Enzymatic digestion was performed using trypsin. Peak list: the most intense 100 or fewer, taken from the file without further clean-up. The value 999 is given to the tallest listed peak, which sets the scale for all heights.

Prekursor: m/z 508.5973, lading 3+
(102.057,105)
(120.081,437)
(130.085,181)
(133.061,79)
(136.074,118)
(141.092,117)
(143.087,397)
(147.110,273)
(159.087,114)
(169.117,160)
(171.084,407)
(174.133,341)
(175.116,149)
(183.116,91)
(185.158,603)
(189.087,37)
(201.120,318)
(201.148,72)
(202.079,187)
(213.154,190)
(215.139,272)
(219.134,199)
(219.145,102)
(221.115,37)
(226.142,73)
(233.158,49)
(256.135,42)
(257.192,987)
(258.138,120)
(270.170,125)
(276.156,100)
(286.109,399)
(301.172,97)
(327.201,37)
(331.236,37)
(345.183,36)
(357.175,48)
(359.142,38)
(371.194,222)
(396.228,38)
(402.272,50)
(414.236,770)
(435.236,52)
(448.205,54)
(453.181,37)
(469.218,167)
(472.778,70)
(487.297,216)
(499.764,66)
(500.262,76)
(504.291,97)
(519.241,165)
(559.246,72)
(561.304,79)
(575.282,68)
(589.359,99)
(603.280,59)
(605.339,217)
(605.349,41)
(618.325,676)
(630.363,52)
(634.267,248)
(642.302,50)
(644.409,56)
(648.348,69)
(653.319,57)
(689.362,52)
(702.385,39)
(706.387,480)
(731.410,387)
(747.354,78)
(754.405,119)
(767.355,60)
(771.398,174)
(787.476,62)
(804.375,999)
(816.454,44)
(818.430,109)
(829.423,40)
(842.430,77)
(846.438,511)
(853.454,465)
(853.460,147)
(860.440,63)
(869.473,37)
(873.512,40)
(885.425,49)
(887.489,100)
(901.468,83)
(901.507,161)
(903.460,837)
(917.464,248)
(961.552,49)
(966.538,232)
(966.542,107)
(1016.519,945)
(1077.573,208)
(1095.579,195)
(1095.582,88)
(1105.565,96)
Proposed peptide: NSNIELFTTNSKR
Match confidence: 0.99
Mods: none; Theoretical neutral mass: 1522.7740 Da; Mass error: -2.6 ppm; Intensity explained: 16%; Backbone bonds with an ion: 8 of 12; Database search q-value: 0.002
Fragment matches: y1 at 175.116; y4 at 504.291; y5 at 605.339; y6 at 706.387; y7 at 853.454; y8 at 966.538; y9 at 1095.579; b2 at 202.079; y6-NH3 at 689.362; y6-NH3(2+) at 345.183; y9-H2O at 1077.573; b6-H2O at 653.319; immonium E at 102.057; immonium F at 120.081
Further peaks fit a co-eluting peptide: VLGIDAGDEK (2+, m/z 508.77): y2 at 276.156; y4 at 448.205; y5 at 519.241; y6 at 634.267; y7 at 747.354; y8 at 804.375; y9 at 917.464